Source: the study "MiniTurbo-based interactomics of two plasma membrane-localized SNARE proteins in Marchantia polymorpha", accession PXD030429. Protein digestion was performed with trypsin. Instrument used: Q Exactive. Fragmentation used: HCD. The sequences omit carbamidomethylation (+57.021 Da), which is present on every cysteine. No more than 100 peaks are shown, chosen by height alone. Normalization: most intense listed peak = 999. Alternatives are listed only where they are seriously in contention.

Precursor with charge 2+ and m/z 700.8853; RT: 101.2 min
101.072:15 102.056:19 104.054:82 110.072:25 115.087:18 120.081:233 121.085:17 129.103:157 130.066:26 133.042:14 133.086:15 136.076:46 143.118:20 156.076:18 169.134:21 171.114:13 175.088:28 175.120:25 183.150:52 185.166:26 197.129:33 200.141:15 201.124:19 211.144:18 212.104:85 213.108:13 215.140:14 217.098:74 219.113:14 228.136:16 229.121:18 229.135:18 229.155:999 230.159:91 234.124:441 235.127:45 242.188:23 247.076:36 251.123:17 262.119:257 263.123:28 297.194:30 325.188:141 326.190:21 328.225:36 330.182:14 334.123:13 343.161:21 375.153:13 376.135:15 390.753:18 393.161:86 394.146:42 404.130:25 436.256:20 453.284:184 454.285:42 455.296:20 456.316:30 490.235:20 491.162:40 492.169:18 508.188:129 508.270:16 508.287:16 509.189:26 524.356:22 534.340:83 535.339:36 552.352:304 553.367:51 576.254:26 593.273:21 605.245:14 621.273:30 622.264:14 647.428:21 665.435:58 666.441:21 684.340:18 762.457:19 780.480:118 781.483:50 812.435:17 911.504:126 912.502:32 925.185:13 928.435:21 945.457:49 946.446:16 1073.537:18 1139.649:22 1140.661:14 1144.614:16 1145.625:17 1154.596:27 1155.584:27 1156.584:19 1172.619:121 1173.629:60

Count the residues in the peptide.
12 amino acid residues.

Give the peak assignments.
104.05  imm(M)
120.08  imm(F)
121.09  imm(F) 13C
169.13  internal VP-28
197.13  internal VP
200.14  internal NI-28
201.12  internal DL-28
211.14  y2-18
212.10  internal PN
213.11  internal PN 13C
228.14  internal NI
229.12  internal DL
229.16  y2
230.16  y2 13C
234.12  a2
235.13  a2 13C
242.19  internal IK
247.08  internal MD
262.12  b2
263.12  b2 13C
325.19  internal LPN
326.19  internal LPN 13C
328.23  y3
375.15  b3-18
376.14  b3-17
390.75  y7(2+)
393.16  b3
394.15  internal FMD
453.28  internal PNIK
454.29  internal PNIK 13C
455.30  internal NIKV
456.32  y4
491.16  b4-17
492.17  b4-17 13C
508.19  b4
509.19  b4 13C
552.35  internal PNIKV
593.27  a5
621.27  b5
928.44  b8-17
945.46  b8
1073.54  b9
1139.65  y10
1140.66  y10 13C
1154.60  b10-18
1155.58  b10-17
1156.58  b10-17 13C
1172.62  b10
1173.63  b10 13C

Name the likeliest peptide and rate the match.
  NFMDLPNIKVPL (0.99)

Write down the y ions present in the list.
y2, y3, y4, y7 and y10.

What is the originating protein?
Ribulose bisphosphate carboxylase/oxygenase activase, chloroplastic (AXG93_3242s1460, A0A176WIP6), residues 148 to 159 (shared; other genes: 1).

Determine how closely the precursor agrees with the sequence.
The m/z should be 700.8840 in theory, so the error is +1.9 ppm.

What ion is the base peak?
Ion: y2. m/z: 229.155. Corresponds to the last 2 residues (PL), charge 1+.